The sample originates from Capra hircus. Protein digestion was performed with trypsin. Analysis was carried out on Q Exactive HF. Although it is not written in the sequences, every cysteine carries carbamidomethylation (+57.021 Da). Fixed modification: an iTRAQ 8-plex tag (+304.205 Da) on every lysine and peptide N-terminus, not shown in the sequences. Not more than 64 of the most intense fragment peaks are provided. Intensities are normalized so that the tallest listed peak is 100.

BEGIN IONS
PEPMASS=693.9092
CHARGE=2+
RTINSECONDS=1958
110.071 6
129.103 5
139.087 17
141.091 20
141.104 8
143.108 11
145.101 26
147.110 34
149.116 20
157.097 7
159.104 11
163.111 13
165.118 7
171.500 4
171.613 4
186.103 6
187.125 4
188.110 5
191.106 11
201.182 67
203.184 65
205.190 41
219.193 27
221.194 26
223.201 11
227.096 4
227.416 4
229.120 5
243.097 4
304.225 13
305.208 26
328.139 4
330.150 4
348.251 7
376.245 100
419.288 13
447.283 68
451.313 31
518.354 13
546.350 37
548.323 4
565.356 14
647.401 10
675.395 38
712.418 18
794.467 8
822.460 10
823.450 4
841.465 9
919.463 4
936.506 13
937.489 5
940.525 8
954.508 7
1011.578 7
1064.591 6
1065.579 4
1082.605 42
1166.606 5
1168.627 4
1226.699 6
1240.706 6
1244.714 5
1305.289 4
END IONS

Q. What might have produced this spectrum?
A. AAVEFNK, 99%

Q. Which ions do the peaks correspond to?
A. 376.245 is b1 | 447.283 is b2 | 675.395 is b4 | 546.350 is b3 | 451.313 is y1 | 305.208 is intact tag | 712.418 is y3 | 565.356 is y2 | 518.354 is a3 | 936.506 is b6 | 419.288 is a2 | 822.460 is b5 | 647.401 is a4 | 841.465 is y4 | 794.467 is a5 | 940.525 is y5 | 1011.578 is y6 | 348.251 is a1 | 823.450 is y4-H2O | 548.323 is y2-NH3 | 919.463 is b6-NH3